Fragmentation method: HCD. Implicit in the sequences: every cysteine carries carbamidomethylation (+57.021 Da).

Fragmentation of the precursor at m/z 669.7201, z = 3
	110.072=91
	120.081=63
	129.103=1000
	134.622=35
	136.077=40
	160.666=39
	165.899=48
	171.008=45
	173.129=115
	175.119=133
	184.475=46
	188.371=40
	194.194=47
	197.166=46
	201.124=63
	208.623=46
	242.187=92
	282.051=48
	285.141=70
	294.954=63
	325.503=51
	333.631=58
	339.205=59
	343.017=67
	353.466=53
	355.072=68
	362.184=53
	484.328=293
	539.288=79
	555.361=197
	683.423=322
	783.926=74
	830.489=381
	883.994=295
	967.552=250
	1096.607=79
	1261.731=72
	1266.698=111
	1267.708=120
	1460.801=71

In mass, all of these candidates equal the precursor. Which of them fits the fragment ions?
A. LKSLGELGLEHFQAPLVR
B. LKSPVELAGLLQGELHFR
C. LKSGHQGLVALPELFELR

It is A, LKSLGELGLEHFQAPLVR. b and y ions matched: 9 for A, 2 for B and 3 for C.

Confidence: confident
Peaks accounted for:
imm(H) 110.072
imm(F) 120.081
int. SL-CO 173.129
y1+ 175.119
int. SL 201.124
b2+ 242.187
y4+ 484.328
y5+ 555.361
y6+ 683.423
y7+ 830.489
y8+ 967.552
y9+ 1096.607
y11+ 1266.698
y11+ isotope 1267.708